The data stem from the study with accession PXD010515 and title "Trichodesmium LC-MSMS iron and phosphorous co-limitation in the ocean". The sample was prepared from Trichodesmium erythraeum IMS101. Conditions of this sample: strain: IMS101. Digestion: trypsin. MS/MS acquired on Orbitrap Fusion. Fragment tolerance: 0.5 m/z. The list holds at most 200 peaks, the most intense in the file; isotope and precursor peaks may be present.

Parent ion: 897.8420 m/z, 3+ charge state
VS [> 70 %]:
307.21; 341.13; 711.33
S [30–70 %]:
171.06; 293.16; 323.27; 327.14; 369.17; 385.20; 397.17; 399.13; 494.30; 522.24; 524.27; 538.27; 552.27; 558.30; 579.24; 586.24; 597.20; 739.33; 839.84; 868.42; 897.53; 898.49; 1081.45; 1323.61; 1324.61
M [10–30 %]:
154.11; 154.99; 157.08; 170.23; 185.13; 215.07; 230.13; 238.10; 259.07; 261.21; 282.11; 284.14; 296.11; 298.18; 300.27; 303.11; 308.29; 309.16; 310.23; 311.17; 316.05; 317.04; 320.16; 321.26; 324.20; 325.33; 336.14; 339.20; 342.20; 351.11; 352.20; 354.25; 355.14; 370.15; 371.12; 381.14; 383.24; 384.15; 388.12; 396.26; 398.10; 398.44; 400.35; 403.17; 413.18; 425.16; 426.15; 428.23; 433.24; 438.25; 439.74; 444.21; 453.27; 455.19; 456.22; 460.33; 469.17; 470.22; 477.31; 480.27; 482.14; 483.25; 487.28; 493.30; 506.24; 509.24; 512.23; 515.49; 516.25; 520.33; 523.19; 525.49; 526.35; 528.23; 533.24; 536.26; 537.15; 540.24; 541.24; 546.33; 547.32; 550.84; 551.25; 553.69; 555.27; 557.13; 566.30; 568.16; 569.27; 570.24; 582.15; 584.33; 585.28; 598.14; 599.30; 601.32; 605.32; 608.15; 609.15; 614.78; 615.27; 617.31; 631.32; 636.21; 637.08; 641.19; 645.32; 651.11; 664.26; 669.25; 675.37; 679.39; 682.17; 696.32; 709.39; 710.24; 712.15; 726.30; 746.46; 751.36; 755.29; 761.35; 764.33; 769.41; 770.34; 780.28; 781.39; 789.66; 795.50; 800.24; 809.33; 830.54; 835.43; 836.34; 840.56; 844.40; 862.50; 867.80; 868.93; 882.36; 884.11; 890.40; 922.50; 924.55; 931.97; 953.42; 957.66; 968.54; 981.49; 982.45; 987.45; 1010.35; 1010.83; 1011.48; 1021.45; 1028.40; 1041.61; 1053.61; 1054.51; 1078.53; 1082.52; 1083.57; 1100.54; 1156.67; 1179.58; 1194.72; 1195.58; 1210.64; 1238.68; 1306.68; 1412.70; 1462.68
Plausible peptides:
* ALLTFAIVGAGPTGVELAGALAELAHTK - firm, 99%
Molecular formula: C123H203N31O36
Theoretical neutral mass: 2690.5007 Da
Precursor mass error: +1.3 ppm
Share of listed intensity explained: 15%
Bond coverage: 18 of 27
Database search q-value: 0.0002
Protein: NADH:ubiquinone reductase (non-electrogenic) (Tery_2062, Q113M1)
Order taken from the database: A1-L2, G9-A10, P12-V15, E16-L17, A22-E23, H26-K28
Fragment annotation:
mz,ion
385.20,y3
399.13,b4
579.24,y18+++
1323.61,y13
839.84,y17++
1081.45,y11
1324.61,y13 isotope
868.42,y18++ or b9-H2O
569.27,y5
1082.52,y11 isotope
953.42,y9
456.22,y4
298.18,b3
185.13,b2
157.08,a2
617.31,b6
882.36,y8
769.41,y7
1010.35,y10
931.97,y20++
546.33,b5
981.49,y21++